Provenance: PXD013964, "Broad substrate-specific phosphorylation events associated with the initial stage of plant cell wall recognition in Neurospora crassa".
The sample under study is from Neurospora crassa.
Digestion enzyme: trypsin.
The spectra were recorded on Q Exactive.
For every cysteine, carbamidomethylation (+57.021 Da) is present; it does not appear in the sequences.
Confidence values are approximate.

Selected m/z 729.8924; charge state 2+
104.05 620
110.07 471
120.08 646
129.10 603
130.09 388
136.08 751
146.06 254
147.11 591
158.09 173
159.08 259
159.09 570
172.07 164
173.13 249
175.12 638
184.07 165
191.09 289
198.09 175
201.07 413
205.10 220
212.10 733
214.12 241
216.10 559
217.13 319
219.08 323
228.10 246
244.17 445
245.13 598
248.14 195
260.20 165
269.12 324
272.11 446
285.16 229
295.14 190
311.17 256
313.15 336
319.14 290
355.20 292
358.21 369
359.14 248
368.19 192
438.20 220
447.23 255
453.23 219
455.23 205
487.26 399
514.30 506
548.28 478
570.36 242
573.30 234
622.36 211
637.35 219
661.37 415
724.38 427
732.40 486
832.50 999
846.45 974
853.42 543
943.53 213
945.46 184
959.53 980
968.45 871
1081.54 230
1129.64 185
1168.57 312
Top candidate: TNNGLLNALTGNTR
ID confidence: 0.90
Molecular formula: C59H103N21O22 | Calculated mass: 1457.7587 Da | Precursor mass error: +7.9 ppm | Matched intensity: 23% | Precursor neutral mass: 1457.770 Da | Residues the ladder does not order: T1-N2, G4-L5, G11-T13
Explained peaks:
959.53 → y9+
846.45 → y8+
175.12 → y1+
216.10 → b2+
732.40 → y7+
548.28 → y5+
661.37 → y6+
447.23 → y4+
285.16 → internal-NGL
1129.64 → y11+
198.09 → b2-H2O+
158.09 → y1-NH3+